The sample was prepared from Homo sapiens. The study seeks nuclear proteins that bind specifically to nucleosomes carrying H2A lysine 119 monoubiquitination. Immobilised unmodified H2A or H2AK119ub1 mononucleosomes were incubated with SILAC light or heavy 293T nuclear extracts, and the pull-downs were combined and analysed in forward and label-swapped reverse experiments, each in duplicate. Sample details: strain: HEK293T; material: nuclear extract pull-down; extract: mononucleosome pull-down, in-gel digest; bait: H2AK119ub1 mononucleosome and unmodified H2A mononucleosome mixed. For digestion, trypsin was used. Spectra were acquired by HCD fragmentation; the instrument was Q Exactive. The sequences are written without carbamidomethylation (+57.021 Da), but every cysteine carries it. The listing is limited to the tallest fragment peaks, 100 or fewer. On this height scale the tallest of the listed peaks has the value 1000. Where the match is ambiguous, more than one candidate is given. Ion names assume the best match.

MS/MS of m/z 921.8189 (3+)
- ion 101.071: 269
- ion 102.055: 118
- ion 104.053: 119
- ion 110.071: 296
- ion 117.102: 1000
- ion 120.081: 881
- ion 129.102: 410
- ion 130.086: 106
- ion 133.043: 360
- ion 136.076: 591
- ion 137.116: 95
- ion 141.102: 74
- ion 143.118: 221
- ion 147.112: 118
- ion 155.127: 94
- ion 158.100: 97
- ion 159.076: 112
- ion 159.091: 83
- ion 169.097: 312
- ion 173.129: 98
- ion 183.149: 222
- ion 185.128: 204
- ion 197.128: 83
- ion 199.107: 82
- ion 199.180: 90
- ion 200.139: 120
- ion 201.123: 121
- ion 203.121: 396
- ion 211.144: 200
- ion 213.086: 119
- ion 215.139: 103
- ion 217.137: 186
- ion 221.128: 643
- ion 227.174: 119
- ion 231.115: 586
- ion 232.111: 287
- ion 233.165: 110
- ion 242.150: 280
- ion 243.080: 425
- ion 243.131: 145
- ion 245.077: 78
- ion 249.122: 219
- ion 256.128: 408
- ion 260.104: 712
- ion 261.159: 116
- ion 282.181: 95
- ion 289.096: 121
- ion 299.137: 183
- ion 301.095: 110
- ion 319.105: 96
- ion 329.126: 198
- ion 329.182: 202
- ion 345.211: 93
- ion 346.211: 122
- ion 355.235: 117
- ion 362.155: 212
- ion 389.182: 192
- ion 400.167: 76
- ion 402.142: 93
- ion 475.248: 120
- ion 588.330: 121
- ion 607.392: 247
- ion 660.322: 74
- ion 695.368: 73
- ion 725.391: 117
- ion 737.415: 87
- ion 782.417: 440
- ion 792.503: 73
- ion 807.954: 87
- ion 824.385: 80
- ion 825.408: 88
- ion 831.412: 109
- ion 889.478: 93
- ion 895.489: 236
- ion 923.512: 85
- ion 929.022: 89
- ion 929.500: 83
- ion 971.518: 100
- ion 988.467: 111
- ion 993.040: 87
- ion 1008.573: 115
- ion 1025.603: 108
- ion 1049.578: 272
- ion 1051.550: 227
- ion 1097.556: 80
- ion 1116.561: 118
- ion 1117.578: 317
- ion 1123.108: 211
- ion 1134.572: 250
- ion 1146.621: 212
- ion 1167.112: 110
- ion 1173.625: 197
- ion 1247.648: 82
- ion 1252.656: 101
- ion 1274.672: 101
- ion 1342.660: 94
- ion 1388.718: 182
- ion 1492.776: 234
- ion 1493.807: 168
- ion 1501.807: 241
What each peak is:
147.112,y1+
346.211,y3+
475.248,y4+
588.330,y5+
725.391,y6+
782.417,y7+
895.489,y8+
1008.573,y9+
1274.672,y11+
1388.718,y12+
1501.807,y13+
807.954,y14++
993.040,y17++
1049.578,y18++
1123.108,y19++
1173.625,y20++
1252.656,y22++
260.104,b2+
129.102,y1-H2O+
130.086,y1-NH3+
200.139,y2-H2O+
201.123,y2-NH3+
329.182,y3-NH3+
329.126,b3-H2O+
400.167,b4-H2O+
232.111,a2+
301.095,internal-CSA-H2O
319.105,internal-CSA
101.071,imm Q
102.055,imm E
110.071,imm H
120.081,imm F
133.043,imm C(cam)
Suggested sequence: VCSATFLELQLLNEHLLGHLEQAK
Match probability: 0.99
Modified residues: only the fixed ones
Molecular formula: C123H199N33O37S
Matched intensity: 37%
Cleavages seen: 17 of 23
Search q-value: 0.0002
Protein match: PR domain zinc finger protein 15 (PRDM15, P57071)
Residues: 201-224
Organism: Homo sapiens
Residues whose order the peaks leave open: V1-C2, S3-A4, E8-Q10, E14-H15, Q22-A23